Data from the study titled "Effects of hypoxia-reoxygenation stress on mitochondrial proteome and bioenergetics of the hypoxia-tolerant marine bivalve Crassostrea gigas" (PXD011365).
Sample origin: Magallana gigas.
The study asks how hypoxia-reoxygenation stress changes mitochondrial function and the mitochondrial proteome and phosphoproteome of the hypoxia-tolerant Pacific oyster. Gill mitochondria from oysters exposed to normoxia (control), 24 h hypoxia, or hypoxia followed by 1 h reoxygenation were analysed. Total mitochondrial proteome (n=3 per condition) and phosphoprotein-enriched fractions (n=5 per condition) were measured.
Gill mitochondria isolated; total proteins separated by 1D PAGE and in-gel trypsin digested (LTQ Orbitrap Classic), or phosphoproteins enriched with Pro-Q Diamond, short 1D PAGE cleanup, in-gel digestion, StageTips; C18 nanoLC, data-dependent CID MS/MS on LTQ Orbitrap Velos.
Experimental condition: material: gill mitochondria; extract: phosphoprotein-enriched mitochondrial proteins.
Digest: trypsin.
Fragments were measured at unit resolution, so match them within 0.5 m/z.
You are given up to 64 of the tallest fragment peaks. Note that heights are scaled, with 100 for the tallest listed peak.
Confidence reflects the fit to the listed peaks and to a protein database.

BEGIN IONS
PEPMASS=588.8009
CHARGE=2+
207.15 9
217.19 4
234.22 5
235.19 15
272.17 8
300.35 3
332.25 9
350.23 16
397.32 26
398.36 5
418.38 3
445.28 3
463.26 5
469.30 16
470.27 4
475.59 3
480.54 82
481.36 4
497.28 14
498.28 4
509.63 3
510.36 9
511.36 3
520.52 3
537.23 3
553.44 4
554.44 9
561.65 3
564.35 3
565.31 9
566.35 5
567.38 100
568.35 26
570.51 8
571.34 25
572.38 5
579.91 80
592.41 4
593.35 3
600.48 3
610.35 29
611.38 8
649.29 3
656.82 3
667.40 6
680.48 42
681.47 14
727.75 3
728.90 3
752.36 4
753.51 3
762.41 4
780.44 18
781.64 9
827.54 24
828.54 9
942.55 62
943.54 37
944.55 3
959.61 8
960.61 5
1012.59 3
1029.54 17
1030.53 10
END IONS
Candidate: FSDFLGLYSK
Confidence in the match: 99%
Other possibilities: n/a
Calculated monoisotopic mass: 1175.5863 Da
Error: +0.8 ppm
Cleavages seen: 8 of 9
Order not shown by the fragments: S9-K10
Assigned peaks:
| m/z | ion |
|---|---|
| 234.22 | y2 |
| 397.32 | y3 |
| 510.36 | y4 |
| 567.38 | y5 |
| 680.48 | y6 |
| 827.54 | y7 |
| 942.55 | y8 |
| 1029.54 | y9 |
| 235.19 | b2 |
| 350.23 | b3 |
| 497.28 | b4 |
| 610.35 | b5 |
| 667.40 | b6 |
| 780.44 | b7 |
| 332.25 | b3-H2O |
| 592.41 | b5-H2O |
| 649.29 | b6-H2O |
| 762.41 | b7-H2O |
| 207.15 | a2 |
| 469.30 | a4 |
| 579.91 | p-H2O++ |
| 398.36 | y3 M+1 |
| 498.28 | b4 M+1 |
| 511.36 | y4 M+1 |
| 568.35 | y5 M+1 |
| 611.38 | b5 M+1 |
| 681.47 | y6 M+1 |
| 781.64 | b7 M+1 |
| 828.54 | y7 M+1 |